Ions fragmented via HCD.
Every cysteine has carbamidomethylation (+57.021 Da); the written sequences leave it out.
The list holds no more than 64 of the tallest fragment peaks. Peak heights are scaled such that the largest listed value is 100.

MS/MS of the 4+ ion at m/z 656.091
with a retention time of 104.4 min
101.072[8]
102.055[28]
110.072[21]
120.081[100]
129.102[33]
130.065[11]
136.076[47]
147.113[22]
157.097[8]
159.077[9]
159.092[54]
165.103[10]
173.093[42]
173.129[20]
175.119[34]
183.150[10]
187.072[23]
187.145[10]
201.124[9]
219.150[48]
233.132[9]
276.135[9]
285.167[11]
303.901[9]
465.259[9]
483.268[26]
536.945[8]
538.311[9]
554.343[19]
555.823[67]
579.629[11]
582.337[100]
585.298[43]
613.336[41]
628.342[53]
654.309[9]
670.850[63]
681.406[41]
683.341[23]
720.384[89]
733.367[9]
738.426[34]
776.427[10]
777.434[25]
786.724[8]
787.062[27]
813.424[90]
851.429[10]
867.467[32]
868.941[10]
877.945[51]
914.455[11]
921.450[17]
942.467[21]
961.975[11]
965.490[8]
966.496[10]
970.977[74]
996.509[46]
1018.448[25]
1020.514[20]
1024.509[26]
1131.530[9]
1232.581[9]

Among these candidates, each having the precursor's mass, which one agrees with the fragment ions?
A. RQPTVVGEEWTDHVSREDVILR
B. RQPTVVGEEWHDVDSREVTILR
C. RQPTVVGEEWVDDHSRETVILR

Final answer: C, RQPTVVGEEWVDDHSRETVILR. Ion matches (b and y): 14 for A, 14 for B and 17 for C.

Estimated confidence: confident, 99%
Peak assignments:
  101.072 immonium Q
  102.055 immonium E
  110.072 immonium H
  129.102 internal VG-CO
  157.097 internal VG
  159.077 internal GE-CO
  159.092 immonium W
  173.129 internal TV-CO
  175.119 y(1)
  187.072 internal GE
  201.124 internal TV
  233.132 b(4)-H2O++
  285.167 b(2)
  465.259 b(4)-H2O
  483.268 b(4)
  554.343 a(5)
  555.823 y(9)++
  582.337 b(5)
  613.336 y(10)++
  670.850 y(11)++
  681.406 b(6)
  720.384 y(12)++
  738.426 b(7)
  813.424 y(13)++
  867.467 b(8)
  868.941 y(14)-H2O++
  877.945 y(14)++
  942.467 y(15)++
  961.975 y(16)-H2O++
  970.977 y(16)++
  996.509 b(9)
  1020.514 y(17)++